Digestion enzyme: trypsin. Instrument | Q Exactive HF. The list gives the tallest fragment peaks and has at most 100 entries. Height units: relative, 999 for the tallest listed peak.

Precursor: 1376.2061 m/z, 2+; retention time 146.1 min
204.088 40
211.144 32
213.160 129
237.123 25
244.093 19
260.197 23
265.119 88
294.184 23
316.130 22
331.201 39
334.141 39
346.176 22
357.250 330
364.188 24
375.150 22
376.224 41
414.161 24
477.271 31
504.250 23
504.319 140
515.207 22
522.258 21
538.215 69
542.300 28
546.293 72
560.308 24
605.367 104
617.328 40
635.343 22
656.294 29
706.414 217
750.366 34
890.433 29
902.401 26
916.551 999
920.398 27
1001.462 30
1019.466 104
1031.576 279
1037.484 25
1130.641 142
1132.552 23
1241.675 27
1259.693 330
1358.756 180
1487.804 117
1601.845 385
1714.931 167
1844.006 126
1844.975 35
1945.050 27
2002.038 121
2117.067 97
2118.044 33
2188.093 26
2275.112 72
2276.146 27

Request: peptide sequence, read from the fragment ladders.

Converting the precursor at m/z 1376.2061 (2+) to neutral mass gives 2750.398 Da.

y-ion series, C-terminus onward, starting at 19.018 (water plus a proton):
y2 260.197: +241.179 = a gap that could be K + L/I
y3 357.250: +97.053 = P
y4 504.319: +147.069 = F
y5 605.367: +101.048 = T
y6 706.414: +101.047 = T
y8 916.551: +210.137 = a gap that could be L/I + P
y9 1031.576: +115.025 = D
y10 1130.641: +99.065 = V
y11 1259.693: +129.052 = E
y12 1358.756: +99.063 = V
y13 1487.804: +129.048 = E
y14 1601.845: +114.041 = N
y15 1714.931: +113.086 = L/I
y? 2002.038: +287.107 = a gap that could be T + W
y? 2117.067: +115.029 = D
y? 2188.093: +71.026 = A
y? 2275.112: +87.019 = S
Subtract the last y ion from the whole peptide (MH+): 476.29 = a gap (residues unknown)

b fragments, read from the N-terminus, starting with one proton (1.007):
b2 213.160: +212.153 = a gap that could be L/I + V
b3 376.224: +163.064 = Y
b4 477.271: +101.047 = T
b6 635.343: +158.072 = a gap that could be A + S, or G + T
b7 750.366: +115.023 = D
b? 1037.484: +287.118 = a gap that could be T + W

Result: <212.153>YTSAD<287.118>LNEVEVD<210.137>TTFP<241.179>, incomplete where a mass is shown. Read L as L or I.

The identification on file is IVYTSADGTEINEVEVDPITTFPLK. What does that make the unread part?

IV weighs 212.152, for the gap of 212.153.
GTE weighs 287.112, for the gap of 287.118.
PI weighs 210.137, for the gap of 210.137.
LK weighs 241.179, for the gap of 241.179.
Whole peptide: calculated 2750.390 Da, measured 2750.398.

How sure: 0.99
Fragment ions: 211.144 [int PI] | 213.160 [b2] | 237.123 [int YT-CO] | 244.093 [int NE] | 260.197 [y2] | 265.119 [int YT] | 346.176 [int TFP] | 357.250 [y3] | 364.188 [int VYT] | 375.150 [int TSAD] | 376.224 [b3] | 477.271 [b4] | 504.319 [y4] | 546.293 [b5-H2O] | 560.308 [int PITTF] | 605.367 [y5] | 617.328 [b6-H2O] | 635.343 [b6] | 706.414 [y6] | 750.366 [b7] | 890.433 [b9-H2O] | 916.551 [y8] | 1019.466 [b10-H2O] | 1031.576 [y9] | 1037.484 [b10] | 1130.641 [y10] | 1132.552 [b11-H2O] | 1241.675 [y11-H2O] | 1259.693 [y11] | 1358.756 [y12] | 1487.804 [y13] | 1601.845 [y14] | 1714.931 [y15] | 2002.038 [y18] | 2117.067 [y19] | 2188.093 [y20] | 2275.112 [y21]